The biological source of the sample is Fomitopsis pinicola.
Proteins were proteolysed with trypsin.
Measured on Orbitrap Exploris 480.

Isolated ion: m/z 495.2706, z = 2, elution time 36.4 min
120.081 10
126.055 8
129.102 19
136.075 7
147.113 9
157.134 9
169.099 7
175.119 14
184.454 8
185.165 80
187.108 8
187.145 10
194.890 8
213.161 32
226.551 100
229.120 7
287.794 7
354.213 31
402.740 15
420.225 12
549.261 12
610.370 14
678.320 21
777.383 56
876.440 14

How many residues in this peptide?
8 amino acid residues.

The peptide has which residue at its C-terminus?
Lysine (K)

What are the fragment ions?
a2	185.17
y6	777.38
b2	213.16
y5	678.32
y1-H2O	129.10
y7	876.44
y3	420.23
y4	549.26
y1	147.11
internal VE	229.12

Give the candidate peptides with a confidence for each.
LVVEEC(cam)LK, probability 99%

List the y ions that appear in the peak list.
y1, y3, y4, y5, y6 and y7.

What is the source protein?
Acyl-CoA dehydrogenase NM domain-like protein (DAEQUDRAFT_682431, A0A165U6N8, Daedalea quercina), residues 376 to 383; the same sequence is also encoded elsewhere (other genes: 1).

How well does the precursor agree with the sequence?
Theoretical m/z 495.2704; mass error +0.3 ppm.

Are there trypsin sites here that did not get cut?
Zero missed sites.